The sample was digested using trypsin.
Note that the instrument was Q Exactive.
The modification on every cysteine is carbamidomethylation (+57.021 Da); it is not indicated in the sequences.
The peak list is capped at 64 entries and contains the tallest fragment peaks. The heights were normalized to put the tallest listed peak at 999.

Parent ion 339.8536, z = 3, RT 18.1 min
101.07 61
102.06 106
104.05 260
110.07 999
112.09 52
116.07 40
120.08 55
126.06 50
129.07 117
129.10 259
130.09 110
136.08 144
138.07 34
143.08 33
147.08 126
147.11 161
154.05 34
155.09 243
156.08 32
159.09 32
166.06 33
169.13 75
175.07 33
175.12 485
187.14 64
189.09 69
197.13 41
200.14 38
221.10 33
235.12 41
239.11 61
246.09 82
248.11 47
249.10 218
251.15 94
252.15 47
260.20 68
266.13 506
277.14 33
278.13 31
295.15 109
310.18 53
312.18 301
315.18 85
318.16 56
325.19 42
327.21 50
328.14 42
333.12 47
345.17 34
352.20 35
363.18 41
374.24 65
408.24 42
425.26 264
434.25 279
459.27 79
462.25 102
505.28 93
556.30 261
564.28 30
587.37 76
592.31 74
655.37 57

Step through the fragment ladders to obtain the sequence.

Precursor record: m/z 339.8536 | charge 3+ | neutral mass 1016.539 Da.

y ions read from the C-terminal end; the starting point is water plus a proton (19.018):
y1 175.12: +156.10 = R
y2 312.18: +137.06 = H
y3 425.26: +113.08 = L/I
y4 556.30: +131.04 = M
y5 655.37: +99.07 = V
Last y ion to MH+: 362.18 = an open gap

Series: b; read from: N-terminus; start: a proton (1.007):
b2 266.13: +265.12 = a gap that could be H + Q
b3 363.18: +97.05 = P
b4 462.25: +99.07 = V

Reading, N- to C-terminus: <gap 265.12>PVMLHR (unresolved stretches are given as masses). I and L are not distinguished.

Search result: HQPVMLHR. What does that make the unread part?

The gap of 265.12 is HQ, calculated 265.117.
Total: 1016.534 Da calculated, 1016.539 Da from the precursor.

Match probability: 99%
Assigned peaks: {"imm Q": 101.07, "imm M": 104.05, "imm H": 110.07, "imm R-17": 112.09, "internal-PV-28": 169.13, "y1": 175.12, "internal-PV": 197.13, "b2-18": 248.11, "b2-17": 249.10, "internal-LH": 251.15, "b2": 266.13, "y2-17": 295.15, "y2": 312.18, "internal-QPV": 325.19, "b3-18": 345.17, "b3": 363.18, "y3-17": 408.24, "y3": 425.26, "a4": 434.25, "b4": 462.25, "y4": 556.30, "y5": 655.37}